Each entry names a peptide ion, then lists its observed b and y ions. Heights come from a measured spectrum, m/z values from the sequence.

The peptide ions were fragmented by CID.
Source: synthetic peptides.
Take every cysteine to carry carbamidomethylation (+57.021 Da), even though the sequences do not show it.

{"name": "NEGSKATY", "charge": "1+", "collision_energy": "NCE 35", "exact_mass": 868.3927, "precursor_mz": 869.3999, "peak_list": [[283.129,2,"y2"],[301.114,3,"b3"],[388.146,16,"b4"],[482.261,9,"y4"],[516.241,20,"b5"],[569.293,39,"y5"],[587.278,56,"b6"],[626.314,28,"y6"],[688.326,100,"b7"],[755.357,6,"y7"]]}

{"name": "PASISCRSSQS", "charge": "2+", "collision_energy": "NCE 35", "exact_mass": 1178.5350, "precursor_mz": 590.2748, "peak_list": [[169.097,3,"b2"],[234.108,3,"y2"],[256.129,14,"b3"],[321.140,2,"y3"],[369.213,7,"b4"],[386.692,2,"b7^2"],[406.172,1,"y7^2"],[430.208,5,"b8^2"],[456.245,4,"b5"],[462.714,1,"y8^2"],[473.724,7,"b9^2"],[506.230,7,"y9^2"],[537.753,100,"b10^2"],[541.748,10,"y10^2"],[564.274,20,"y5"],[616.276,2,"b6"],[724.304,26,"y6"],[772.377,11,"b7"],[811.336,82,"y7"],[859.409,10,"b8"],[924.420,18,"y8"],[946.441,15,"b9"],[1011.452,62,"y9"],[1082.490,9,"y10"]]}

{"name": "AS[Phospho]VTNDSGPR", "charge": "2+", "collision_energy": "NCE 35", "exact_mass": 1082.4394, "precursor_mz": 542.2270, "peak_list": [[175.119,4,"y1"],[239.043,7,"b2"],[272.172,15,"y2"],[323.151,8,"y6^2"],[329.193,43,"y3"],[338.111,6,"b3"],[373.675,42,"y7^2"],[416.225,100,"y4"],[423.209,10,"y8^2"],[439.159,7,"b4"],[506.708,11,"y9^2"],[531.252,39,"y5"],[553.202,8,"b5"],[645.295,55,"y6"],[668.229,23,"b6"],[746.343,98,"y7"],[755.261,9,"b7"],[812.282,3,"b8"],[845.411,24,"y8"],[909.335,2,"b9"]]}

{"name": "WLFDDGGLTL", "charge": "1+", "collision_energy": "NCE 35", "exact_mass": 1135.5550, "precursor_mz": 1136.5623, "peak_list": [[447.239,2,"b3"],[562.266,9,"b4"],[575.304,5,"y6"],[677.293,18,"b5"],[690.330,9,"y7"],[734.314,4,"b6"],[791.336,12,"b7"],[837.399,28,"y8"],[904.420,55,"b8"],[950.483,2,"y9"],[1005.468,100,"b9"]]}

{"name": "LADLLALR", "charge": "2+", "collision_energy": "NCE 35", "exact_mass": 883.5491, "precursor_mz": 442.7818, "peak_list": [[175.119,6,"y1"],[185.128,29,"b2"],[288.203,16,"y2"],[300.155,25,"b3"],[350.721,2,"y6^2"],[359.240,64,"y3"],[386.240,4,"y7^2"],[413.239,28,"b4"],[472.324,63,"y4"],[526.324,35,"b5"],[585.408,18,"y5"],[597.361,11,"b6"],[700.435,100,"y6"],[710.445,6,"b7"],[771.472,11,"y7"]]}

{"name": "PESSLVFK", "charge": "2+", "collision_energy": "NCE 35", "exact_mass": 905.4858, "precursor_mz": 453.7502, "peak_list": [[147.113,4,"y1"],[227.103,24,"b2"],[294.181,16,"y2"],[314.135,6,"b3"],[393.250,4,"y3"],[401.167,1,"b4"],[506.334,2,"y4"],[514.251,5,"b5"],[593.366,7,"y5"],[613.319,8,"b6"],[680.398,100,"y6"],[760.388,3,"b7"],[809.440,33,"y7"]]}

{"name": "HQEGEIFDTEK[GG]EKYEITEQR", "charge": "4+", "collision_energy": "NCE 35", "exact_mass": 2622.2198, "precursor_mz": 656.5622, "peak_list": [[266.125,5,"b2"],[267.138,4,"y4^2"],[303.178,23,"y2"],[323.680,3,"y5^2"],[347.661,2,"b6^2"],[388.201,2,"y6^2"],[395.167,3,"b3"],[399.203,1,"y9^3"],[421.196,6,"b7^2"],[432.220,18,"y3"],[452.189,3,"b4"],[469.733,7,"y7^2"],[476.885,1,"b11^3"],[478.709,4,"b8^2"],[479.916,4,"y10^3"],[519.899,5,"b12^3"],[522.930,3,"y11^3"],[529.233,12,"b9^2"],[533.268,74,"y4"],[556.613,32,"y12^3"],[562.597,1,"b13^3"],[581.231,54,"b5"],[593.754,3,"b10^2"],[594.955,9,"y13^3"],[598.301,11,"y9^2"],[616.951,10,"b14^3"],[643.978,22,"y14^3"],[646.352,41,"y5"],[681.672,14,"y15^3"],[694.315,100,"b6"],[697.660,21,"b16^3"],[714.823,3,"b11^2"],[719.370,30,"y10^2"],[731.343,4,"b17^3"],[743.694,2,"y17^3"],[774.357,13,"b18^3"],[775.394,37,"y6"],[779.344,9,"b12^2"],[783.892,19,"y11^2"],[786.708,10,"y18^3"],[817.043,7,"b19^3"],[829.394,6,"y19^3"],[834.415,41,"y12^2"],[841.384,24,"b7"],[843.392,17,"b13^2"],[924.924,10,"b14^2"],[938.458,14,"y7"],[956.411,42,"b8"],[965.463,25,"y14^2"],[989.445,17,"b15^2"],[1022.005,6,"y15^2"],[1045.987,6,"b16^2"],[1057.458,4,"b9"],[1066.553,1,"y8"],[1186.501,4,"b10"]]}

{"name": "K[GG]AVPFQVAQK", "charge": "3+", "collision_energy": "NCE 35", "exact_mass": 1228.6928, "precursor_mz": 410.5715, "peak_list": [[147.113,3,"y1"],[207.129,2,"b3^2"],[223.142,4,"y4^2"],[255.655,2,"b4^2"],[275.171,2,"y2"],[287.171,8,"y5^2"],[314.182,6,"b2"],[329.190,14,"b5^2"],[346.208,22,"y3"],[360.706,2,"y6^2"],[393.219,100,"b6^2"],[413.251,2,"b3"],[442.753,20,"b7^2"],[445.277,63,"y4"],[458.766,1,"y8^2"],[478.272,7,"b8^2"],[494.285,3,"y9^2"],[510.303,8,"b4"],[542.301,11,"b9^2"],[573.336,19,"y5"],[657.372,10,"b5"],[720.404,2,"y6"],[785.430,5,"b6"],[817.457,2,"y7"]]}